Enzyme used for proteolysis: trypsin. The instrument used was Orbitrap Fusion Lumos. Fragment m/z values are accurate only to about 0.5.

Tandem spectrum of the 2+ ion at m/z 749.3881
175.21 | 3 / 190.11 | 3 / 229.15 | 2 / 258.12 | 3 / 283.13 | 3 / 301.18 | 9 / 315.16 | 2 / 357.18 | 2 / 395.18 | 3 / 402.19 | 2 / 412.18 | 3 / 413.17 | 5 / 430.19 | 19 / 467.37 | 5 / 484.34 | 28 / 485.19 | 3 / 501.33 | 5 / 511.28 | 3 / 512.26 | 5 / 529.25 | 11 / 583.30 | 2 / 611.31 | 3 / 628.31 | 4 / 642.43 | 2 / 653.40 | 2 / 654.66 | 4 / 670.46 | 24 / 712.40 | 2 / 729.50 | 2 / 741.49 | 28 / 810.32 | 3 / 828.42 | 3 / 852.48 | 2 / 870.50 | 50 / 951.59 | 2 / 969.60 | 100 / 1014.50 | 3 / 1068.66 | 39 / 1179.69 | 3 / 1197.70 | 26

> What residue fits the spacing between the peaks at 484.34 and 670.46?
The step is 186.12; tryptophan (W) has residue mass 186.08 and matches it.

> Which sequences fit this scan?
DGQEVVEAWPVIR
Match confidence: 99%

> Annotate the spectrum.
175.21 -> y_1+ | 283.13 -> b_3-H2O+ | 301.18 -> b_3+ | 402.19 -> a_4+ | 412.18 -> b_4-H2O+ | 413.17 -> b_4-NH3+ | 430.19 -> b_4+ | 467.37 -> y_4-NH3+ | 484.34 -> y_4+ | 485.19 -> y_4+ M+1 | 501.33 -> a_5+ | 511.28 -> b_5-H2O+ | 512.26 -> b_5-NH3+ | 529.25 -> b_5+ | 611.31 -> b_6-NH3+ | 628.31 -> b_6+ | 653.40 -> y_5-NH3+ | 670.46 -> y_5+ | 741.49 -> y_6+ | 810.32 -> b_8-H2O+ | 828.42 -> b_8+ | 852.48 -> y_7-H2O+ | 870.50 -> y_7+ | 951.59 -> y_8-H2O+ | 969.60 -> y_8+ | 1014.50 -> b_9+ | 1068.66 -> y_9+ | 1179.69 -> y_10-H2O+ | 1197.70 -> y_10+